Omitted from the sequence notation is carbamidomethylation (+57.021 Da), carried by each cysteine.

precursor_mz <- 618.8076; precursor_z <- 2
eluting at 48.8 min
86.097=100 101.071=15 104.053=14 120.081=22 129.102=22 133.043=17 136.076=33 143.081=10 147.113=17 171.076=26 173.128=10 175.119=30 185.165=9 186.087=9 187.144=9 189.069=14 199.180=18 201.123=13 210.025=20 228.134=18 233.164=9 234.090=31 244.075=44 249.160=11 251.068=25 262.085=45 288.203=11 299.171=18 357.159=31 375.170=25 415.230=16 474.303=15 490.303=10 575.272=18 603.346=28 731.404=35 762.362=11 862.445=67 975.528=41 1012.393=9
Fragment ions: [(86.097, "immonium L/I"), (101.071, "immonium Q"), (104.053, "immonium M"), (133.043, "a1"), (175.119, "y1"), (234.090, "a2"), (244.075, "b2-18"), (262.085, "b2"), (288.203, "y2"), (357.159, "b3-18"), (375.170, "b3"), (474.303, "y4"), (603.346, "y5"), (731.404, "y6"), (862.445, "y7"), (975.528, "y8")]
Peptide call: CTIMQESVIR, high
Elemental formula: C50H89N15O17S2; Monoisotopic mass: 1235.6002 Da; Mass error: +0.3 ppm; Intensity explained: 59%; Cleavages seen: 7 of 9; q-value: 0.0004; Taxon: Porites lobata; Neutral mass: 1235.601 Da

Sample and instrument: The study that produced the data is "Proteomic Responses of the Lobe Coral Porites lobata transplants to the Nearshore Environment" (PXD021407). Sample origin: Porites lobata. Conditions of this sample: material: coral fragment; extract: host S9 post-mitochondrial protein fraction, tryptic digest. Enzyme: trypsin. Acquisition: HCD on Q Exactive.